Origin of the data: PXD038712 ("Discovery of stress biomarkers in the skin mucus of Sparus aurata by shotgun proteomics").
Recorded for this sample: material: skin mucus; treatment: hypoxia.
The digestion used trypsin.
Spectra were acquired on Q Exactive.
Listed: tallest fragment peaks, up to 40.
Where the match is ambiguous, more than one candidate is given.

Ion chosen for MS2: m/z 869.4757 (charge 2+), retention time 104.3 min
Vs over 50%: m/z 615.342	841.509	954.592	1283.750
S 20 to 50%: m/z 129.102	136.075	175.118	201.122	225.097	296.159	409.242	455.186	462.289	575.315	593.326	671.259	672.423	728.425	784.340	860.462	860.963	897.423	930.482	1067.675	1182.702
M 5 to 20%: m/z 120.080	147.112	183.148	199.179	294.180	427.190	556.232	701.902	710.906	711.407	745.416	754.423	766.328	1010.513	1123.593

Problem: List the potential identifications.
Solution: {"TESHTDLILLPITER": "almost certain, 99%"}

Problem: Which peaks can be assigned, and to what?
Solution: 175.118 = y1, 615.342 = y5, 728.425 = y6, 841.509 = y7, 954.592 = y8, 1067.675 = y9, 1182.702 = y10, 1283.750 = y11, 710.906 = y12++, 754.423 = y13++, 455.186 = b4, 556.232 = b5, 671.259 = b6, 784.340 = b7, 897.423 = b8, 1010.513 = b9, 1123.593 = b10, 701.902 = y12-H2O++, 745.416 = y13-H2O++, 766.328 = b7-H2O, 427.190 = a4, 860.462 = precursor-H2O++, 225.097 = int. SH, 711.407 = y12++ 13C, 860.963 = precursor-H2O++ 13C

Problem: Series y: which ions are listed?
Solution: y1, y5, y6, y7, y8, y9, y10, y11, y12 and y13.

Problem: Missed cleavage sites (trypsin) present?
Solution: There are none.

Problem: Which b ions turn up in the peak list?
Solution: b4, b5, b6, b7, b8, b9 and b10.